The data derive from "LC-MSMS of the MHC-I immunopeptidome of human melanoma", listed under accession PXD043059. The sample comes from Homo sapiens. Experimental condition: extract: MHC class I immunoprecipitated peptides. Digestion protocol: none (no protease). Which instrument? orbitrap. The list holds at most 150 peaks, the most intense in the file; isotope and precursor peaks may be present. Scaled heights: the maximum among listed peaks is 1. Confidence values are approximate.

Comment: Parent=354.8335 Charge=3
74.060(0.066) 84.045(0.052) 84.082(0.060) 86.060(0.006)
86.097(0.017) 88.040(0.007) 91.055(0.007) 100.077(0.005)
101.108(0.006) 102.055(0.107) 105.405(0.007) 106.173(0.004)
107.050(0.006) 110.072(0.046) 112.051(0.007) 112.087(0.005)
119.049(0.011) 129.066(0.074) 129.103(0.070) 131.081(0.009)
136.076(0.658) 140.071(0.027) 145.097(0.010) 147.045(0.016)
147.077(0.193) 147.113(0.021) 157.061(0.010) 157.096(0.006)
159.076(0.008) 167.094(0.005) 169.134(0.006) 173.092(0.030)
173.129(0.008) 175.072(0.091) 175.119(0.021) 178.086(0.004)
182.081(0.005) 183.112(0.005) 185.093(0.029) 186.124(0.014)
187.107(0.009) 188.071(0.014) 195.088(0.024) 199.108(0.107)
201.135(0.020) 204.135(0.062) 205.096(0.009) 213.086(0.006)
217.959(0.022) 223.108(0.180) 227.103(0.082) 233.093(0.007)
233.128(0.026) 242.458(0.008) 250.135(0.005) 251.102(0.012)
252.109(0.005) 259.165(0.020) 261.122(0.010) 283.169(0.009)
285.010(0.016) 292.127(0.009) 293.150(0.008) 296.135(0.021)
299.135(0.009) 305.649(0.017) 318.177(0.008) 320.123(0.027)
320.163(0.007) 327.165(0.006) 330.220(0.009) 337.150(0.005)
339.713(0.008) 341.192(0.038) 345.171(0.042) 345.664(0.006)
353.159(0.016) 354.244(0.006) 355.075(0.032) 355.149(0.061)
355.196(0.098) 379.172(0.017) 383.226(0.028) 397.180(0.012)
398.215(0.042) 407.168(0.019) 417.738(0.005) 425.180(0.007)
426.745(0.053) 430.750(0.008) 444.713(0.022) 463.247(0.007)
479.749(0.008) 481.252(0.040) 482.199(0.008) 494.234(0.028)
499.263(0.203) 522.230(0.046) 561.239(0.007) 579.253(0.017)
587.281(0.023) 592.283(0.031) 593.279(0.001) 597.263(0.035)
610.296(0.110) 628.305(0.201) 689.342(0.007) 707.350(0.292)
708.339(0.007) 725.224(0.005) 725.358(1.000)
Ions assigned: 147.113 = y_1, 74.060 = y_1(2+), 204.135 = y_2, 341.192 = y_3, 398.215 = y_4, 499.263 = y_5, 250.135 = y_5(2+), 628.305 = y_6, 725.358 = y_7, 242.458 = y_7(3+), 444.713 = y_8(2+), 175.072 = b_2, 129.103 = y_1-18, 186.124 = y_2-18, 187.107 = y_2-17, 481.252 = y_5-18, 610.296 = y_6-18, 305.649 = y_6-18(2+), 707.350 = y_7-18, 708.339 = y_7-17, 157.061 = b_2-18, 320.123 = b_3-18, 147.077 = a_2, 131.081 = internal TG-28, 159.076 = internal TG, 167.094 = internal GH-28, 195.088 = internal GH, 199.108 = internal PE-28, 223.108 = internal SY-28, 227.103 = internal PE, 233.093 = internal SY-18, 233.128 = internal YP-28, 251.102 = internal SY, 252.109 = internal GHG, 261.122 = internal YP, 296.135 = internal TGH, 353.159 = internal TGHG, 425.180 = internal ETGH, 522.230 = internal PETGH, 579.253 = internal PETGHG, 84.045 = immonium E-18, 84.082 = immonium K-17, 101.108 = immonium K, 102.055 = immonium E, 110.072 = immonium H, 136.076 = immonium Y
Sequence: SSYPETGHGK
Confidence in the match: almost certain
Elemental formula: C45H67N13O17 | Calculated mass: 1061.4778 Da | Precursor error: +0.8 ppm | Intensity explained: 79% | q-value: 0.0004 | Stretches of unproven order: none